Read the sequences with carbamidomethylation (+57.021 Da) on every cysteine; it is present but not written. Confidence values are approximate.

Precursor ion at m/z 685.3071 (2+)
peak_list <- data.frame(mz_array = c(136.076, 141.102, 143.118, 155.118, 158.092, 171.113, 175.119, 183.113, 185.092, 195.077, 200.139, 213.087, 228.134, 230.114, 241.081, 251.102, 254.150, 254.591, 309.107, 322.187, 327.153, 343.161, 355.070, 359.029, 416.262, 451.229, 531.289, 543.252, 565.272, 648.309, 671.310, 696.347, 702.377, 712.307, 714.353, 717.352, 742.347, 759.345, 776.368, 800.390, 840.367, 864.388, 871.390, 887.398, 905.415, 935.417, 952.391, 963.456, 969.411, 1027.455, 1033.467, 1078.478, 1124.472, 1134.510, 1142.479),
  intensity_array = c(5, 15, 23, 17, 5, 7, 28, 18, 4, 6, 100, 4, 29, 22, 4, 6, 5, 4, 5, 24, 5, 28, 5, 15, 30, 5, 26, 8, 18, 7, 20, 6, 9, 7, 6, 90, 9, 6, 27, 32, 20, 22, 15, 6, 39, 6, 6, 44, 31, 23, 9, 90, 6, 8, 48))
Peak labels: 175.119 -> y1 +R | 416.262 -> y3 +QL | 531.289 -> y4 +D | 717.352 -> y6 +GE | 864.388 -> y7 +M(ox) | 1027.455 -> y8 +Y | 1142.479 -> y9 +D | 228.134 -> b2 +NI | 343.161 -> b3 +D | 158.092 -> y1-NH3 | 800.390 -> y7-CH4SO | 963.456 -> y8-CH4SO | 1078.478 -> y9-CH4SO | 1124.472 -> y9-H2O | 200.139 -> a2 | 136.076 -> imm. Y
Candidates:
1. NIDYM(ox)GEDQLR, 99%
Modified residues: oxidation on M5
Formula: C56H88N16O22S
Calculated monoisotopic mass: 1368.5980 Da
Error: +1.2 ppm
Precursor neutral mass: 1368.600 Da
Termini: one end was not made by the enzyme
Stretches of unproven order: N1-I2, G6-E7, Q9-L10

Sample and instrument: This one is from Mus musculus. Sample conditions: material: soleus muscle fiber sarcoplasm, laser-microdissected; extract: tryptic digest. Digest: trypsin. Measured on Q Exactive.